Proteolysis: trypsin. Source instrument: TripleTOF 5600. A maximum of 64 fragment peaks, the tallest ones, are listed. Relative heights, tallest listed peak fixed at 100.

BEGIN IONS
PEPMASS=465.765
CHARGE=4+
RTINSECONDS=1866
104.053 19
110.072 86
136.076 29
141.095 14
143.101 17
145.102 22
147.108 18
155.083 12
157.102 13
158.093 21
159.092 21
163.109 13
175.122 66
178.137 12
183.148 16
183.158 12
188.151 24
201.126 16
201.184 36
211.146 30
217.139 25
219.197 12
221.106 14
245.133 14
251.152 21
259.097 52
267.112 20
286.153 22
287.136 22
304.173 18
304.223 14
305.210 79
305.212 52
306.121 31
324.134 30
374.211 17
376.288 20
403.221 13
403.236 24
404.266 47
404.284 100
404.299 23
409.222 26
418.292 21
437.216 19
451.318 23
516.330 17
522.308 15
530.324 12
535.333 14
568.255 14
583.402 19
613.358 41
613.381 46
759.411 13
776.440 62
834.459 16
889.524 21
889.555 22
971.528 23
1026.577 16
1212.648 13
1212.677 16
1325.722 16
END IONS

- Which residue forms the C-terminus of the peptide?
  R, arginine.

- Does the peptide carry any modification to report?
  Yes, the peptide is modified: an iTRAQ 8-plex tag on the N-terminus.

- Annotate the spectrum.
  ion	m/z
M immonium	104.053
H immonium	110.072
Y immonium	136.076
y1-NH3	158.093
y1	175.122
y2-H2O	286.153
y2-NH3	287.136
whole tag	305.212
internal GEH-H2O	306.121
internal GEH	324.134
internal LYP	374.211
a1	376.288
y3	403.236
b1	404.284
internal LGEH	437.216
b2	535.333
y5	613.358
y6-NH3	759.411
y6	776.440
b5	834.459
y7	889.524
b6	971.528
y8	1026.577
y10	1212.648
y11	1325.722

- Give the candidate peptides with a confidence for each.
  [+304.2054]-VMLGEHLYPLVER
ID confidence: very strong

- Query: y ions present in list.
  y1, y3, y5, y6, y7, y8, y10 and y11.